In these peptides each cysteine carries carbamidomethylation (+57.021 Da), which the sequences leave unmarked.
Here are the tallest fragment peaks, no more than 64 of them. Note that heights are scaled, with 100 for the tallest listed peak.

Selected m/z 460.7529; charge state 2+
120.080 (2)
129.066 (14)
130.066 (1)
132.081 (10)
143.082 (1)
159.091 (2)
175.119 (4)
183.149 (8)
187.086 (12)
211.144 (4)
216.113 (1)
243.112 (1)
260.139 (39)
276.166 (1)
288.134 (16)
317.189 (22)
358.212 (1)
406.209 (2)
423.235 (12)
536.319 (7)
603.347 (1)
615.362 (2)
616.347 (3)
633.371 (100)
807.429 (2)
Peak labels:
y_1 +R: 175.119
y_2 +T: 276.166
y_3 +F: 423.235
y_4 +I: 536.319
y_5 +P: 633.371
y_5++: 317.189
b_2 +TW: 288.134
y_3-NH3: 406.209
y_5-H2O: 615.362
y_5-NH3: 616.347
a_2: 260.139
internal-PI-CO: 183.149
internal-PI: 211.144
internal-PIF: 358.212
Imm-F: 120.080
Imm-W: 159.091
Possible peptides: {"TWPIFTR": "99%"}
Theoretical neutral mass: 919.4916 Da
Precursor neutral mass: 919.491 Da

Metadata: The specimen is from Scophthalmus maximus. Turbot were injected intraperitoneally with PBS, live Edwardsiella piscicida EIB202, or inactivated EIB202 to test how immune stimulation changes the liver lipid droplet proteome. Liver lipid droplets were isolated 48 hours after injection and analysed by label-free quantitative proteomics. The peptides result from digestion with trypsin. Setup: Q Exactive HF, HCD.